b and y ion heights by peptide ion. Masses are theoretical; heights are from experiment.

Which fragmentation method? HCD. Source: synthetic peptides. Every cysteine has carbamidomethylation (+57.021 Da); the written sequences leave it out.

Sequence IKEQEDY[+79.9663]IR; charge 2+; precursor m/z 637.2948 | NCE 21
175.119; 14.0 y1
242.186; 65.0 b2
371.229; 20.0 b3
499.287; 7.0 b4
531.233; 28.0 y3
580.753; 83.0 y8++
646.260; 20.0 y4
743.357; 29.0 b6
775.302; 20.0 y5
903.361; 13.0 y6
1032.403; 100.0 y7
1099.471; 14.0 b8

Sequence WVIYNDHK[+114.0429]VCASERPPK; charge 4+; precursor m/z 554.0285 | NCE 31
147.113; 27.0 y1
171.113; 5.0 y3++
244.166; 6.0 y2
249.163; 52.0 y4++
286.155; 31.0 b2
341.218; 33.0 y3
472.735; 14.0 y8++
497.319; 13.0 y4
522.269; 26.0 y9++
551.271; 11.0 y13+++
605.625; 41.0 y14+++
626.362; 23.0 y5
643.338; 28.0 y10++
676.345; 9.0 b5
711.867; 38.0 y11++
713.394; 61.0 y6
769.381; 19.0 y12++
784.431; 52.0 y7
826.402; 57.0 y13++
907.934; 100.0 y14++
944.462; 52.0 y8
964.476; 15.0 y15++
1043.530; 22.0 y9

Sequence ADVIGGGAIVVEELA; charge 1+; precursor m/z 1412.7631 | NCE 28
286.140; 3.0 b3
399.224; 5.0 b4
456.245; 3.0 b5
461.224; 1.0 y4
513.267; 3.0 b6
560.293; 2.0 y5
570.288; 17.0 b7
641.325; 81.0 b8
659.361; 4.0 y6
754.409; 100.0 b9
772.445; 4.0 y7
853.478; 100.0 b10
952.546; 54.0 b11
1014.547; 6.0 y11
1081.589; 24.0 b12
1127.631; 3.0 y12
1210.631; 51.0 b13
1323.715; 22.0 b14

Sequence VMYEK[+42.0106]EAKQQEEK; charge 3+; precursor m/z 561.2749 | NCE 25
231.116; 8.0 b2
276.155; 2.0 y2
580.301; 5.0 y9++
644.823; 7.0 y10++
726.354; 100.0 y11++
791.875; 31.0 y12++

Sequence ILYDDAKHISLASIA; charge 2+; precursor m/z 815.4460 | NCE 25
203.139; 17.5 y2
227.175; 62.5 b2
290.171; 6.2 y3
361.208; 8.8 y4
390.239; 11.2 b3
474.292; 5.0 y5
578.803; 15.0 b10++
620.293; 7.5 b5
635.346; 25.0 b11++
670.864; 66.3 b12++
702.362; 31.2 y13++
714.380; 100.0 b13++
758.904; 13.7 y14++
770.922; 50.0 b14++
811.467; 8.8 y8
1069.568; 21.3 b9
1156.600; 13.7 b10
1269.684; 7.5 b11
1340.721; 8.8 b12
1403.717; 18.8 y13

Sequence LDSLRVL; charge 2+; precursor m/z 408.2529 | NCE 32
132.102; 2.0 y1
229.118; 14.0 b2
231.170; 1.0 y2
316.150; 2.0 b3
387.271; 8.0 y3
500.355; 9.0 y4
585.336; 3.0 b5
587.388; 100.0 y5
684.404; 19.0 b6
702.414; 95.0 y6

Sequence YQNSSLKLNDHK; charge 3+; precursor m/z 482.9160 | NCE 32
147.113; 34.0 y1
284.172; 3.0 y2
292.129; 61.0 b2
377.714; 13.0 y6++
406.172; 7.0 b3
411.211; 3.0 b7++
434.256; 7.0 y7++
477.772; 20.0 y8++
493.204; 5.0 b4
513.242; 9.0 y4
521.288; 37.0 y9++
578.309; 45.0 y10++
626.326; 8.0 y5
642.339; 39.0 y11++
754.421; 100.0 y6
867.505; 35.0 y7
954.537; 39.0 y8
1041.569; 23.0 y9